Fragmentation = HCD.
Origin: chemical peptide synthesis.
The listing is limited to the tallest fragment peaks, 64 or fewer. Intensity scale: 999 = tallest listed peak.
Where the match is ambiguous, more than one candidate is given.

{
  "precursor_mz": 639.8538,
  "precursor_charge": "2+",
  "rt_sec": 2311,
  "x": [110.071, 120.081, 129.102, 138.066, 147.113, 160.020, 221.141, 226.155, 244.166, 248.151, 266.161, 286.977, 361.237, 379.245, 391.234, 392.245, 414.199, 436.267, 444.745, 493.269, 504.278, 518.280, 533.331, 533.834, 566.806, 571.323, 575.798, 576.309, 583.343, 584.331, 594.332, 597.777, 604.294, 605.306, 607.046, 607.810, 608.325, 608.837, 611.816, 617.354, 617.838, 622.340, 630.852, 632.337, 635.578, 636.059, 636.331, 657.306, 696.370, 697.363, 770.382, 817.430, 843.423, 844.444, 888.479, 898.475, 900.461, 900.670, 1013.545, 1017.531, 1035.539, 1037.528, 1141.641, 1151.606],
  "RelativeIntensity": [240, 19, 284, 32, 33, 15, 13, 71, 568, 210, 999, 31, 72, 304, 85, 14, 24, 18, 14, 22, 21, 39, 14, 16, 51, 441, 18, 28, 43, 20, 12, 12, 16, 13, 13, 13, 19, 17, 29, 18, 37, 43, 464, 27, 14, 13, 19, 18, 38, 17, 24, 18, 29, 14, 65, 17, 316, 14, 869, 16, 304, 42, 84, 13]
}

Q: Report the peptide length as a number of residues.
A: 11 residues.

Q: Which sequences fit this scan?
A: HKIGFSFAFPK [0.99]

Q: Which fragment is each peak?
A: 147.11 [y1], 244.17 [y2], 391.23 [y3], 696.37 [y6], 900.46 [y8], 1013.55 [y9], 1141.64 [y10], 571.32 [y10 2+], 266.16 [b2], 379.25 [b3], 436.27 [b4], 817.43 [b7], 888.48 [b8], 444.75 [b8 2+], 1035.54 [b9], 566.81 [b10 2+], 129.10 [y1-H2O], 226.16 [y2-H2O], 248.15 [b2-H2O], 361.24 [b3-H2O], 1017.53 [b9-H2O], 630.85 [parent-H2O 2+], 110.07 [Imm-H], 120.08 [Imm-F]

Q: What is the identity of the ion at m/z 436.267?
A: m/z: 436.267 | Ion: b4 | Description: the first 4 residues (HKIG), charge 1+

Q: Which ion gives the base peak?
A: That peak, m/z 266.161, is b2: the first 2 residues (HK), charge 1+.

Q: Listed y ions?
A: y1, y2, y3, y6, y8, y9 and y10.

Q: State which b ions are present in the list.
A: b2, b3, b4, b7, b8, b9 and b10.